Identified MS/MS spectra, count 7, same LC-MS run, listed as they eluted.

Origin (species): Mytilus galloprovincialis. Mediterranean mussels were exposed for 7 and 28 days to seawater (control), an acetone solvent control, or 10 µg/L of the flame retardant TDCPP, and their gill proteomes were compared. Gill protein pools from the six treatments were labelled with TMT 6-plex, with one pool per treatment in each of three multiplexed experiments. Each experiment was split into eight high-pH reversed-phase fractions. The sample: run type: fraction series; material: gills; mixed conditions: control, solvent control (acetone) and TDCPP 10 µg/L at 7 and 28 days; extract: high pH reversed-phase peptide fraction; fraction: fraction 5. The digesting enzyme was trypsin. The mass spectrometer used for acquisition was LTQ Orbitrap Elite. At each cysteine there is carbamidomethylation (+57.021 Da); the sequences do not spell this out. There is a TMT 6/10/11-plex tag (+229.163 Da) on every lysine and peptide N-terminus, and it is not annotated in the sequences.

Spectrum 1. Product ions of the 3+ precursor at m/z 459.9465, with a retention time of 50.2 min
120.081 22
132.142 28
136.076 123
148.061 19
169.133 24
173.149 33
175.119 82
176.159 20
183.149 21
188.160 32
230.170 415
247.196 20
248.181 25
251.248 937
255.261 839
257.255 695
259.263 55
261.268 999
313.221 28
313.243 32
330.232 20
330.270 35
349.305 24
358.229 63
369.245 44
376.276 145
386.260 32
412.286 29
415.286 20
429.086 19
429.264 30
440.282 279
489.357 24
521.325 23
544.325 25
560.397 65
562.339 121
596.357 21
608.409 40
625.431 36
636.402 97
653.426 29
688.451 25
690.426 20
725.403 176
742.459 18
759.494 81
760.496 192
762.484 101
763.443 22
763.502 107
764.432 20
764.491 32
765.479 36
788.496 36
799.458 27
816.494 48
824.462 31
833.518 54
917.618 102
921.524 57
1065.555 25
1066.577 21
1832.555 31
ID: RAPVYKGE (probable)
PTMs: only the fixed ones | Calculated monoisotopic mass: 1376.8182 Da | Protein match: Methylglutaconyl-CoA hydratase (MGAL_10B074848, A0A8B6DNE4)
Annotation: Y immonium (136.076), y1 (148.061), intact tag (230.170), b2-17 (440.282), y3-18 (544.325), y3 (562.339), a4 (625.431), b4-17 (636.402), b4 (653.426), y4 (725.403), a5 (788.496), b5-17 (799.458), b5 (816.494), y5 (824.462), y6 (921.524)

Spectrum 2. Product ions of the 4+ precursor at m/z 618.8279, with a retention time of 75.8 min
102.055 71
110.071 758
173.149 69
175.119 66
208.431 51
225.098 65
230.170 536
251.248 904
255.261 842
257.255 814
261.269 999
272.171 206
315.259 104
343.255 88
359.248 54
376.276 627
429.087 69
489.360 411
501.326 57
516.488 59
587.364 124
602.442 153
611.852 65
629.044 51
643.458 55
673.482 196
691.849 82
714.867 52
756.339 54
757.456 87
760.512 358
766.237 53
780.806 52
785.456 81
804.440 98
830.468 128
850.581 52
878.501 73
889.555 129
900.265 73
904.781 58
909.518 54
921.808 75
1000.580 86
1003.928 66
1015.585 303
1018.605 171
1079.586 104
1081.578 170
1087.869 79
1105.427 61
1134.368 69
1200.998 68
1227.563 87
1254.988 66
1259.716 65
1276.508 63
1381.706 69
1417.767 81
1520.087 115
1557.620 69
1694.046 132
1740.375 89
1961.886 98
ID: LRQEAENNM(ox)DHESALIK (probable)
PTMs: oxidation on M9 | Calculated monoisotopic mass: 2471.2844 Da | Protein match: Rootletin (MGAL_10B030738, A0A8B6DTX0)
Annotation: E immonium (102.055), H immonium (110.071), intact tag (230.170), a1 (315.259), b1 (343.255), y1-17 (359.248), y1 (376.276), y2 (489.360), y3 (602.442), y4 (673.482), y5 (760.512), y6 (889.555)

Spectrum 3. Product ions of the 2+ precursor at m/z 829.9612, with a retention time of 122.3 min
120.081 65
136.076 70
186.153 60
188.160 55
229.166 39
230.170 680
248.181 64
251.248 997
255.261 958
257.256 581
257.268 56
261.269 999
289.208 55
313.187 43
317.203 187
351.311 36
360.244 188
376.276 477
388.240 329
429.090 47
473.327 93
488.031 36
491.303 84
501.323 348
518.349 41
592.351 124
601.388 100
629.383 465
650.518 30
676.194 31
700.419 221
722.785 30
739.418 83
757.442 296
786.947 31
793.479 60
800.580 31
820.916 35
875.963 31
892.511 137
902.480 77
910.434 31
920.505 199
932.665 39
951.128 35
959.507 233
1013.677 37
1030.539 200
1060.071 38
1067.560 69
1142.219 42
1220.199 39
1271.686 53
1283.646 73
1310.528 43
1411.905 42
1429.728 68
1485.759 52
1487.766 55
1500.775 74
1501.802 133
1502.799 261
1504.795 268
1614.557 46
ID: SALQAGYFTDK (confident)
PTMs: only the fixed ones | Calculated monoisotopic mass: 1657.9081 Da
Annotation: F immonium (120.081), Y immonium (136.076), intact tag (230.170), a1 (289.208), internal ALQ (313.187), b1 (317.203), a2 (360.244), y1 (376.276), b2 (388.240), a3 (473.327), y2 (491.303), b3 (501.323), y3 (592.351), a4 (601.388), b4 (629.383), b5 (700.419), y4 (739.418), b6 (757.442), a7 (892.511), y5 (902.480), b7 (920.505), y6 (959.507), y7 (1030.539), y9 (1271.686), b10 (1283.646)

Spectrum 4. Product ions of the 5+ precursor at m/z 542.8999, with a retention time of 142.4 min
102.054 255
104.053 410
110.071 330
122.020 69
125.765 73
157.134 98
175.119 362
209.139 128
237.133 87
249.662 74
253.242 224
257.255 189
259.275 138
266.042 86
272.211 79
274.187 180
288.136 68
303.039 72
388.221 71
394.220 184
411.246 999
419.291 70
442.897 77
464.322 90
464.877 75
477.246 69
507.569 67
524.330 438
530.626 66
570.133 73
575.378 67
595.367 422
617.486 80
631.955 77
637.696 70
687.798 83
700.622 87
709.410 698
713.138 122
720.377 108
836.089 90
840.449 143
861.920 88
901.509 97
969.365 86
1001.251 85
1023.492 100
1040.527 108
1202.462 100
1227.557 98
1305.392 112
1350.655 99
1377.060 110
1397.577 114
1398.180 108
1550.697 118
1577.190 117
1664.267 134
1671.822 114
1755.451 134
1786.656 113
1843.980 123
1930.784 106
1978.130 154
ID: DREEKEQALIEAMNAIHVR (probable)
PTMs: only the fixed ones | Calculated monoisotopic mass: 2709.4638 Da
Annotation: E immonium (102.054), M immonium (104.053), H immonium (110.071), y1 (175.119), internal HV-28 (209.139), internal HV (237.133), y2 (274.187), y3-17 (394.220), y3 (411.246), y4 (524.330), y5 (595.367), y6 (709.410), y7 (840.449), y9 (1040.527)

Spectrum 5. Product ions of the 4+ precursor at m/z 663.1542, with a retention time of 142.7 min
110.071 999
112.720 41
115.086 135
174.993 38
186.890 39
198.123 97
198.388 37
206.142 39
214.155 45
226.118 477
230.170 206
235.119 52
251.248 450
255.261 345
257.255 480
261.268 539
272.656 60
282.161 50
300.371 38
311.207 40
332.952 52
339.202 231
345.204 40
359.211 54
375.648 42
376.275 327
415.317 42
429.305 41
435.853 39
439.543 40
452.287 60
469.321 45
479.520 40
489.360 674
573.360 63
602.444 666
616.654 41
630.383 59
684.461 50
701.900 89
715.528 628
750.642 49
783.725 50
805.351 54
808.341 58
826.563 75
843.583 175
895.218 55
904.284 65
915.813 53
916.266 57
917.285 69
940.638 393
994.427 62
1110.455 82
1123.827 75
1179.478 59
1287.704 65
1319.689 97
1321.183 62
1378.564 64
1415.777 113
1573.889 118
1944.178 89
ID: EAKPFIEEAVHPQIIIK (confident)
PTMs: only the fixed ones | Calculated monoisotopic mass: 2648.5874 Da | Protein match: T-complex protein 1 subunit eta (MGAL_10B032682, A0A8B6BET1)
Annotation: H immonium (110.071), internal PQ-28 (198.123), internal PQ (226.118), intact tag (230.170), internal HP (235.119), internal PQI (339.202), b1 (359.211), y1 (376.275), internal AK (429.305), internal PQII (452.287), y2 (489.360), y3 (602.444), b8^2 (701.900), y4 (715.528), y5-17 (826.563), y5 (843.583), y6 (940.638)

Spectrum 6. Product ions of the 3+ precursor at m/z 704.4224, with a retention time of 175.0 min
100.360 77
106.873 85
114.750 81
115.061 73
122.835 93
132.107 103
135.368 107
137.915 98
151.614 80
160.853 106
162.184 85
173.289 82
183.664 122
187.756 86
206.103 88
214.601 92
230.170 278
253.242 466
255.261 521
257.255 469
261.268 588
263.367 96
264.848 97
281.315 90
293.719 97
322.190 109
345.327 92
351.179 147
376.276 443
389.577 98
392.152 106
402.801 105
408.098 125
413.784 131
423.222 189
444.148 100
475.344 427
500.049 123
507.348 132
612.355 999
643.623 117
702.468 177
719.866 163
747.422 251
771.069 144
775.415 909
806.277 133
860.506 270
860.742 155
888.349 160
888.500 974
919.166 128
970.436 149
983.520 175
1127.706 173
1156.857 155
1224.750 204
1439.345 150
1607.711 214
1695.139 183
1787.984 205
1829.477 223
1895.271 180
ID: GPIDYIPPVEVQVVK (probable)
PTMs: only the fixed ones | Calculated monoisotopic mass: 2110.2444 Da
Annotation: intact tag (230.170), y1 (376.276), internal PPVE (423.222), y2 (475.344), b4 (612.355), y4 (702.468), a5 (747.422), b5 (775.415), a6 (860.506), b6 (888.500)

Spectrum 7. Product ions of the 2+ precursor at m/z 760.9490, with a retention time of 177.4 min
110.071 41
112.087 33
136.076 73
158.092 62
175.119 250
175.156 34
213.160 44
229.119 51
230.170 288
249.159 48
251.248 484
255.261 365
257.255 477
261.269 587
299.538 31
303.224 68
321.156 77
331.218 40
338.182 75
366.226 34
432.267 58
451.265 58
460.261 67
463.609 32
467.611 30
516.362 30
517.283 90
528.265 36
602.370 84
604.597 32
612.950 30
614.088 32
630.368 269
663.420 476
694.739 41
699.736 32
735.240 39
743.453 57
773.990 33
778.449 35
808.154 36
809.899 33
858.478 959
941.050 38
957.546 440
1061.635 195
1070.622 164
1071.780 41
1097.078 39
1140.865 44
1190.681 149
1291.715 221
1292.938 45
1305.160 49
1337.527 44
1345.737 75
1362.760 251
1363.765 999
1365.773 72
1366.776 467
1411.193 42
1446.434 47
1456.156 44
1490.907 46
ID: TEGLIDVIIYR (confident)
PTMs: only the fixed ones | Calculated monoisotopic mass: 1519.8813 Da | Protein match: Heterogeneous nuclear ribonucleoprotein R (MGAL_10B033442, A0A8B6EPK5)
Annotation: R-17 immonium (112.087), Y immonium (136.076), y1-17 (158.092), y1 (175.119), intact tag (230.170), a1 (303.224), y2-17 (321.156), b1 (331.218), y2 (338.182), a2 (432.267), y3 (451.265), b2 (460.261), b3 (517.283), a4 (602.370), b4 (630.368), y5 (663.420), b5 (743.453), y6 (778.449), b6 (858.478), b7 (957.546), y9 (1061.635), b8 (1070.622), y10 (1190.681)